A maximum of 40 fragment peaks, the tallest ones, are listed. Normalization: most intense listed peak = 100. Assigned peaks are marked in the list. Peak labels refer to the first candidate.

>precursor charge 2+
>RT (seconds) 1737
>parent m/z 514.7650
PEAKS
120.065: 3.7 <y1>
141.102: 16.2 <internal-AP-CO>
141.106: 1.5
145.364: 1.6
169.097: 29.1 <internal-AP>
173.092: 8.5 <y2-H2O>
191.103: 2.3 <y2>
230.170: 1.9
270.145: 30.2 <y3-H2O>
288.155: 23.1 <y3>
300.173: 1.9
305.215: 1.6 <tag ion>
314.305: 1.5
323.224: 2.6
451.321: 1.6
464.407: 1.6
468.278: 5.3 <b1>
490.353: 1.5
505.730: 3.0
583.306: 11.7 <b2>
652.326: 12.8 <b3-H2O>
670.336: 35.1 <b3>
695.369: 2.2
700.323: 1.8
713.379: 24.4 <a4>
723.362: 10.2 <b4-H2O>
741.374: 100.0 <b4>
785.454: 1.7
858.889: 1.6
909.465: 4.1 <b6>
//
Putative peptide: (+304.21)-YDSAPAT
Confidence: 0.99
Modified residues: a TMTpro tag on the N-terminus; Formula: C39[13C]7H70N8[15N]2O16; Monoisotopic mass: 1027.5147 Da; Precursor mass error: +0.7 ppm; Backbone bonds with an ion: 6 of 6; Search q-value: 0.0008; Protein match: Streptavidin (P22629); Residues: 84-90; Organism: Streptomyces avidinii; Specificity: one end was not made by the enzyme

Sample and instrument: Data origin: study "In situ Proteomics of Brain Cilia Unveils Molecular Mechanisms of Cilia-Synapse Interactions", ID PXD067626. Sampled organism(s): Mus musculus. Recorded for this sample: extract: streptavidin-enriched biotinylated proteins; fraction: fraction 12. Proteins were digested with trypsin. The data were collected using HCD fragmentation.